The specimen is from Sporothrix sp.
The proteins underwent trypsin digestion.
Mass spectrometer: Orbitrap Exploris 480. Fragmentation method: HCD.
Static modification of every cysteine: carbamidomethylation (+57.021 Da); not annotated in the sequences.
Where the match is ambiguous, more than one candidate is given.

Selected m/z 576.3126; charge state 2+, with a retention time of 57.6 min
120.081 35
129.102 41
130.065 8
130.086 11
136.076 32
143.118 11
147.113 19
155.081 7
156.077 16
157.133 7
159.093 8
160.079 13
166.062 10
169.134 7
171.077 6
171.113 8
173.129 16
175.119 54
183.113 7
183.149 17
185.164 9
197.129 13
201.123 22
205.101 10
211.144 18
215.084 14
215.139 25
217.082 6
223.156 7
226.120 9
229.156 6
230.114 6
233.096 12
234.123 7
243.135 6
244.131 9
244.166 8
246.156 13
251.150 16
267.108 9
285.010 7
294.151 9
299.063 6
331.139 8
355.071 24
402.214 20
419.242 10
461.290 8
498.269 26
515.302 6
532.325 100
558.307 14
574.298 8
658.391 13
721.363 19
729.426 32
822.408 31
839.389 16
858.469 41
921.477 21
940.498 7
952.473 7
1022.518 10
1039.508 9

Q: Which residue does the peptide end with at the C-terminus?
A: R, that is, arginine.

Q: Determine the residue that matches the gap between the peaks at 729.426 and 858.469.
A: The peaks are 129.043 apart, matching glutamate (E) with residue mass 129.043.

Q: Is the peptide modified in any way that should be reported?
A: Yes. Modification entry: carbamylation on the N-terminus.

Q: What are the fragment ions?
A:
| m/z | ion |
|---|---|
| 175.12 | y1 +R |
| 246.16 | y2 +A |
| 658.39 | y6 |
| 729.43 | y7 +A |
| 858.47 | y8 +E |
| 498.27 | y9++ +H |
| 129.10 | a1 |

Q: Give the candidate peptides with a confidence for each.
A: [+43.0058]-IHEAGLLEAR
Est. probability: 0.90

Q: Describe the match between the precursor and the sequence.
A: The theoretical m/z is 576.3120, which gives an error of +1.0 ppm.

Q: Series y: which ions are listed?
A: y1, y2, y6, y7, y8 and y9.